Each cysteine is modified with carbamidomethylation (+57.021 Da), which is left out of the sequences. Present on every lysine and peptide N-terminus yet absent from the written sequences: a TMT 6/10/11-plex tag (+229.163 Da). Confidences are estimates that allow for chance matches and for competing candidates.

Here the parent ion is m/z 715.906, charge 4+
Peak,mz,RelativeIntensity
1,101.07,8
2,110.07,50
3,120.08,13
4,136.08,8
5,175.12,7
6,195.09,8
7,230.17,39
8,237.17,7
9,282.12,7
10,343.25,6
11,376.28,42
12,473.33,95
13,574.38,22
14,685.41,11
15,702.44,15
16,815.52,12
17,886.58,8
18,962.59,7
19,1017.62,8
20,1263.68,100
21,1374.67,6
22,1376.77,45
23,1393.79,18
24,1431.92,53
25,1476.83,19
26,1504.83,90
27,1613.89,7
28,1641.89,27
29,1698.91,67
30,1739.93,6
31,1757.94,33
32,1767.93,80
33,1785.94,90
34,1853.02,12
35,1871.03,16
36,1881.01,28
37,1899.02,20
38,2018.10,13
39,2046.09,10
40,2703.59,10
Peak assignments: 376.28 y1+; 473.33 y2+; 237.17 y2++; 574.38 y3+; 702.44 y4+; 815.52 y5+; 962.59 y6+; 343.25 b1+; 886.58 b4+; 1017.62 b5+; 1263.68 b7+; 1376.77 b8+; 1504.83 b9+; 1641.89 b10+; 1698.91 b11+; 1785.94 b12+; 1899.02 b13+; 2046.09 b14+; 685.41 y4-NH3+; 1767.93 b12-H2O+; 1881.01 b13-H2O+; 1476.83 a9+; 1613.89 a10+; 1757.94 a12+; 1871.03 a13+; 2018.10 a14+; 195.09 internal HG; 282.12 internal HGS; 101.07 imm Q; 110.07 imm H; 120.08 imm F; 230.17 cleaved tag
Putative peptide: LKGEMMDLQHGSLFLQTPK
Confidence: 0.99
Calculated monoisotopic mass: 2859.5959 Da
Explained intensity: 89%
Bonds covered: 15 of 18
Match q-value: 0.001
Protein: L-lactate dehydrogenase B chain (LDHB, P07195)
Protein's organism: Homo sapiens
Order not shown by the fragments: K2-E4, M6-D7

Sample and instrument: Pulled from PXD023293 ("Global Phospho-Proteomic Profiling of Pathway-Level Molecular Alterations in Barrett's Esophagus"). The sample analysed here came from Homo sapiens. Sample details: material: esophageal biopsy; multiplexed: Barrett's esophagus, paired adjacent normal and non-Barrett's control biopsies. Protein cleavage by trypsin. Data were collected on Q Exactive HF-X. The software merged each recognised isotope cluster into one peak at charge 1.